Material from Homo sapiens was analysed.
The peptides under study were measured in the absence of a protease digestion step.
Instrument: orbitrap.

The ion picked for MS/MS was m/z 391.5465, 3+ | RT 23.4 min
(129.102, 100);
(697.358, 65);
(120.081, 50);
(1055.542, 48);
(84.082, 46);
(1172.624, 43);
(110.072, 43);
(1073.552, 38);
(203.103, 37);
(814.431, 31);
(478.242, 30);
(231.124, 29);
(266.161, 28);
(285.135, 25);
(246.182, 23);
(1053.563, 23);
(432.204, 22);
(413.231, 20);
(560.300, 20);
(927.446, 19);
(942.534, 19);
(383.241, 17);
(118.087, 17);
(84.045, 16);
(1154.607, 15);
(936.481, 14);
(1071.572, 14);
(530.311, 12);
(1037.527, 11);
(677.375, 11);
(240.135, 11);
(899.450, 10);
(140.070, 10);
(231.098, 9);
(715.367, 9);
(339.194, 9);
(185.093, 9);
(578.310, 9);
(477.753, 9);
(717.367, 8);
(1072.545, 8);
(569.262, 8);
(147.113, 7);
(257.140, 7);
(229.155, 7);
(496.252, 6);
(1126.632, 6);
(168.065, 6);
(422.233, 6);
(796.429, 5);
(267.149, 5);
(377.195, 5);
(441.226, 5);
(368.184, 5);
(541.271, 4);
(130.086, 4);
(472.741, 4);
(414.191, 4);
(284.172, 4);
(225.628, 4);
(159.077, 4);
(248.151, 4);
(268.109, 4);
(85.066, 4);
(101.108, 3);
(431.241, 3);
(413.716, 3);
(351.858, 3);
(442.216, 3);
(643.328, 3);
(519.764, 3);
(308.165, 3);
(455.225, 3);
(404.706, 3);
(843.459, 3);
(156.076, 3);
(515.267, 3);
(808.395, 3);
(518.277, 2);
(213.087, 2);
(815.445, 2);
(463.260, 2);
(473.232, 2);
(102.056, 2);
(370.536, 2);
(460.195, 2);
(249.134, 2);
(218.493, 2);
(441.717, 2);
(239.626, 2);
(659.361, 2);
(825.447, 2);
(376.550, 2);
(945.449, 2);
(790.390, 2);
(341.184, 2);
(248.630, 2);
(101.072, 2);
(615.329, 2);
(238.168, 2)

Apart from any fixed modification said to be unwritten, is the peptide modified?
Modifications to report: none.

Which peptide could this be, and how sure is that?
TEKHFFHKV - 99%

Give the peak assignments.
118.087 y1; 246.182 y2; 383.241 y3; 530.311 y4; 677.375 y5; 339.194 y5^2+; 814.431 y6; 942.534 y7; 1071.572 y8; 231.098 b2; 496.252 b4; 248.630 b4^2+; 643.328 b5; 790.390 b6; 927.446 b7; 1055.542 b8; 229.155 y2-NH3; 463.260 y7-NH3^2+; 1053.563 y8-H2O; 213.087 b2-H2O; 341.184 b3-H2O; 478.242 b4-H2O; 239.626 b4-H2O^2+; 455.225 b7-H2O^2+; 1037.527 b8-H2O; 519.764 b8-NH3^2+; 203.103 a2; 615.329 a5; 899.450 a7; 1172.624 precursor; 413.231 internal KHF; 432.204 internal HFF; 560.300 internal KHFF; 569.262 internal HFFH; 84.045 imm(E-H2O); 84.082 imm(K-NH3); 101.108 imm(K); 102.056 imm(E); 110.072 imm(H); 120.081 imm(F)

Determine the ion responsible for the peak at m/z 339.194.
m/z 339.194 represents y5^2+, namely the last 5 residues (FFHKV), charge 2+.

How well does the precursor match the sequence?
The calculated value is m/z 391.5452, and the resulting error is +3.3 ppm.

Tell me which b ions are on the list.
b2, b4, b5, b6, b7 and b8.

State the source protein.
Mitofusin-1 (MFN1, Q8IWA4), residues 215 to 223; it is shared, with other genes numbering 1.